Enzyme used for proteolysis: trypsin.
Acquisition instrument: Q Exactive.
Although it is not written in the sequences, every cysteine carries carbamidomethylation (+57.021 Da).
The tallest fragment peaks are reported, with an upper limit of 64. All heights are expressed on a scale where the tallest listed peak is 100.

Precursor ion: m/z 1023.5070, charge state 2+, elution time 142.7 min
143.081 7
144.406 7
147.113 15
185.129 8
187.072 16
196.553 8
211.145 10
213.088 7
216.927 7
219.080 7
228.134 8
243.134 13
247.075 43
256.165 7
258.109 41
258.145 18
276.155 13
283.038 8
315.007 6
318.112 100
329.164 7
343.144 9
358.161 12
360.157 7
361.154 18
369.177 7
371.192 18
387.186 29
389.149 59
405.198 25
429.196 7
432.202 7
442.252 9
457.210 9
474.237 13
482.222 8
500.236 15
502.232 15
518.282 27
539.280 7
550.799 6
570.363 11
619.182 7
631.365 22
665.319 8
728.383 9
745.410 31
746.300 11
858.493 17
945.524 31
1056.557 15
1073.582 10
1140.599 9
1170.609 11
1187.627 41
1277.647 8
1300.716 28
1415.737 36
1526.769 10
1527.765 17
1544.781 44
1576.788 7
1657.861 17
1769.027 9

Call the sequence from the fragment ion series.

Neutral mass 2044.999 Da (precursor m/z 1023.5070, 2+).

In the y series, reading runs from the C-terminus and begins at water plus a proton (19.018):
y1 147.113: +128.095 = K
y2 276.155: +129.042 = E
y3 405.198: +129.043 = E
y4 518.282: +113.084 = L/I
y5 631.365: +113.083 = L/I
y6 745.410: +114.045 = N
y7 858.493: +113.083 = L/I
y8 945.524: +87.031 = S
y9 1073.582: +128.058 = Q
y10 1187.627: +114.045 = N
y11 1300.716: +113.089 = L/I
y12 1415.737: +115.021 = D
y13 1544.781: +129.044 = E
y14 1657.861: +113.080 = L/I
Going from the last y ion to the whole peptide (MH+): 388.15 = a gap, not read here

b series, N-terminal end first, starting from the mass of a proton (1.007):
b2 247.075: +246.068 = maybe D + M; order not shown
b3 318.112: +71.037 = A
b4 389.149: +71.037 = A
b5 502.232: +113.083 = L/I
b7 746.300: +244.068 = maybe D + E; order not shown

Reading, N- to C-terminus: <gap 246.068>AALEDLNQSLNLLEEK (unresolved stretches are given as masses). Any L could be I.

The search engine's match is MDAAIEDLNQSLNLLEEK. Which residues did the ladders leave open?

The gap of 246.068 is MD, calculated 246.067.
The whole peptide comes to 2044.999 Da, against 2044.999 measured.

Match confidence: very high, 99%
Interpreted peaks:
ion	m/z
int AA	143.08
y1	147.11
int AI	185.13
int DA	187.07
a2	219.08
int LN	228.13
int IE	243.13
b2	247.08
int AAI	256.17
int DAA	258.11
y2-18	258.15
y2	276.16
b3	318.11
int IED	358.16
a4	361.15
int DAAI	371.19
y3-18	387.19
b4	389.15
y3	405.20
int AIED	429.20
a5	474.24
b5	502.23
y4	518.28
y5	631.37
y6-17	728.38
y6	745.41
b7	746.30
y7	858.49
y8	945.52
y9-17	1056.56
y9	1073.58
y10-17	1170.61
y10	1187.63
y11	1300.72
y12	1415.74
y13-18	1526.77
y13-17	1527.77
y13	1544.78
y14	1657.86